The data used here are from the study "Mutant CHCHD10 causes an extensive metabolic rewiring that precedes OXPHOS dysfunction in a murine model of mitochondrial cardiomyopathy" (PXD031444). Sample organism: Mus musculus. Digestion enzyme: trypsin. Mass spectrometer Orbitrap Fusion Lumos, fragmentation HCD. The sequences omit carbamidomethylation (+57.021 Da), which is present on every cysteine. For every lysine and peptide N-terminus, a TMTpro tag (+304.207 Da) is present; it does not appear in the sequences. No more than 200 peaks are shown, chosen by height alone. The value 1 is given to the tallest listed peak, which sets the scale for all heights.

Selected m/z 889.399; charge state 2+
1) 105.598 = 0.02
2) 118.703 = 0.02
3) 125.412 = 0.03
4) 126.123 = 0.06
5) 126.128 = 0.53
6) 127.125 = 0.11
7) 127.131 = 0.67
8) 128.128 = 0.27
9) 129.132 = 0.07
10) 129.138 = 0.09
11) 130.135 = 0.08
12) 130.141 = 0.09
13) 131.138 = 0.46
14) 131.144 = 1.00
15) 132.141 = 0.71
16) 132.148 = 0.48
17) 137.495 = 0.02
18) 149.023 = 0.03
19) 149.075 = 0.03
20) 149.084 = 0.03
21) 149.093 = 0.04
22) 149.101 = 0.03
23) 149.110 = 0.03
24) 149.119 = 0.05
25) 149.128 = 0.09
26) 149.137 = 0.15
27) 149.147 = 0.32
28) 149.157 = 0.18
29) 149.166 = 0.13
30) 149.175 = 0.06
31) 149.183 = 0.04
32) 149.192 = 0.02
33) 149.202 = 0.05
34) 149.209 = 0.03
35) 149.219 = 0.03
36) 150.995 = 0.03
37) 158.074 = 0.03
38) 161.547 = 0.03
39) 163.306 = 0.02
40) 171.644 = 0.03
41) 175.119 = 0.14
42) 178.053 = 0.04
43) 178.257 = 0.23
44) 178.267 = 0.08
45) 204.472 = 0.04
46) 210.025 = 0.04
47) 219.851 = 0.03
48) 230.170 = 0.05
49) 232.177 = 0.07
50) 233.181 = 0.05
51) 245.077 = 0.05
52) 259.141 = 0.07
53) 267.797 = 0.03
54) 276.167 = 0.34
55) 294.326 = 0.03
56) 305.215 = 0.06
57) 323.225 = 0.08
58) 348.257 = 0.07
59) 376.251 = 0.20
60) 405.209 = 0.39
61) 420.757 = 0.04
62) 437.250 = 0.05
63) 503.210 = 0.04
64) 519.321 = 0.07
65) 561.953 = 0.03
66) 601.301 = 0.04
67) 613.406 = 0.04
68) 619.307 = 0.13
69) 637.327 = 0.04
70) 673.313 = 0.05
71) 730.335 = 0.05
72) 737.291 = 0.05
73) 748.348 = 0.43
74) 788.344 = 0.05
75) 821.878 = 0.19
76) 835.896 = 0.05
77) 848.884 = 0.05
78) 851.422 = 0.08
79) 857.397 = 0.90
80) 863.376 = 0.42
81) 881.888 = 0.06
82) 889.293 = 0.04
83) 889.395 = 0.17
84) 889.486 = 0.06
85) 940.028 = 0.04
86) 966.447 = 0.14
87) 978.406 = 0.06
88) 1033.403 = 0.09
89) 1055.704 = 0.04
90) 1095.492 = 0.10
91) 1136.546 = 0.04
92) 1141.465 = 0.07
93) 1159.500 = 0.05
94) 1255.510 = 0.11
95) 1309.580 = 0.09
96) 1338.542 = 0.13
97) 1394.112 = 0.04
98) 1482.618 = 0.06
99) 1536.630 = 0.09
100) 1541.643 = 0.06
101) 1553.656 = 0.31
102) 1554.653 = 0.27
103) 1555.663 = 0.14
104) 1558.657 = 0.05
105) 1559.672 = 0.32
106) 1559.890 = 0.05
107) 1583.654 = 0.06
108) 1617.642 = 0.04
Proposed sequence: AM[Oxidation]NYDDEVDETR
How sure: 99%
Also possible: none
Formula: C66[13C]7H113N17[15N]2O30S
Bond coverage: 10 of 11
Protein: Titin (Ttn, A2ASS6)
Location: 33010-33021
Order taken from the database: V8-D9
Peak annotations: 131.144 -> reporter, 857.397 -> prec-64^2, 132.141 -> reporter, 127.131 -> reporter, 126.128 -> reporter, 132.148 -> reporter, 131.138 -> reporter, 748.348 -> y6, 863.376 -> y7, 405.209 -> y3, 276.167 -> y2, 128.128 -> reporter, 376.251 -> b1, 889.395 -> prec^2, 966.447 -> b6-64, 175.119 -> y1, 619.307 -> y5, 1338.542 -> y11-64, 127.125 -> reporter, 1255.510 -> y10, 1095.492 -> b7-64, 129.138 -> reporter, 130.141 -> reporter, 1309.580 -> b9-64, 130.135 -> reporter, 851.422 -> b5-64, 1141.465 -> y9, 259.141 -> y2-17, 129.132 -> reporter, 348.257 -> a1, 978.406 -> y8, 305.215 -> cleaved tag, 126.123 -> reporter, 730.335 -> y6-18, 1159.500 -> b7, 503.210 -> y4-17, 637.327 -> b3, 601.301 -> y5-18